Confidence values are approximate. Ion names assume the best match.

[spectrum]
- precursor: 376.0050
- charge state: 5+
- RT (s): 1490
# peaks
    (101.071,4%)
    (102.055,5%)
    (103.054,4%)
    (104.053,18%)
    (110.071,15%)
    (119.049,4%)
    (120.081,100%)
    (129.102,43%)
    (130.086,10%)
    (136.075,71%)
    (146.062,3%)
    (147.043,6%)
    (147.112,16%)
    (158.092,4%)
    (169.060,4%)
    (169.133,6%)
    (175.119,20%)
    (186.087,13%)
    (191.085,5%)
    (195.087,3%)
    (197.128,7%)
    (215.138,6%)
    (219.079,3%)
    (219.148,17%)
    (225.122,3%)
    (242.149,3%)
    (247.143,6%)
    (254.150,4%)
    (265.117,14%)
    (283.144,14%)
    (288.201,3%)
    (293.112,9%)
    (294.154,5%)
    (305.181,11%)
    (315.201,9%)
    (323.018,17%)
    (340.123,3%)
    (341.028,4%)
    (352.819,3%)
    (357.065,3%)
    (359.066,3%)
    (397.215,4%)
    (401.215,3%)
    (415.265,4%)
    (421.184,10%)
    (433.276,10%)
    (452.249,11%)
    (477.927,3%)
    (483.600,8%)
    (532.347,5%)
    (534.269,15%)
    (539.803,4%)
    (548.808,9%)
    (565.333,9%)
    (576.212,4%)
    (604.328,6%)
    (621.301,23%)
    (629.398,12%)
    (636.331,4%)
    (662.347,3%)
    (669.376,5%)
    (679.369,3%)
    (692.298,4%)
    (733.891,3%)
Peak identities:
| m/z | ion |
|---|---|
| 147.112 | y1+ |
| 433.276 | y4+ |
| 532.347 | y5+ |
| 629.398 | y6+ |
| 315.201 | y6++ |
| 548.808 | y10++ |
| 669.376 | y12++ |
| 733.891 | y13++ |
| 247.143 | b2+ |
| 129.102 | y1-H2O+ |
| 130.086 | y1-NH3+ |
| 415.265 | y4-H2O+ |
| 539.803 | y10-H2O++ |
| 604.328 | y11-NH3++ |
| 219.148 | a2+ |
| 169.133 | internal PV-CO |
| 197.128 | internal PV |
| 242.149 | internal LQ |
| 254.150 | internal PVG |
| 265.117 | internal YE-CO |
| 293.112 | internal YE |
| 340.123 | internal HSD |
| 101.071 | immonium Q |
| 102.055 | immonium E |
| 110.071 | immonium H |
| 120.081 | immonium F |
| 136.075 | immonium Y |
ID: VFYELQHSDKPVGTKK
Confidence: very high, 99%
Modifications: none | Theoretical neutral mass: 1874.9890 Da | Error: -0.2 ppm | Explained intensity: 60% | Source protein: Ubiquitin carboxyl-terminal hydrolase 7 (USP7, Q93009) | Species: Homo sapiens | Neutral mass: 1874.989 Da | Residues whose order the peaks leave open: V1-F2, L5-Q6, H7-K10, G13-K15

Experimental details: The sample under study is from Homo sapiens. The sample: material: ejaculated spermatozoa. Digestion was done with trypsin. Acquired with HCD fragmentation.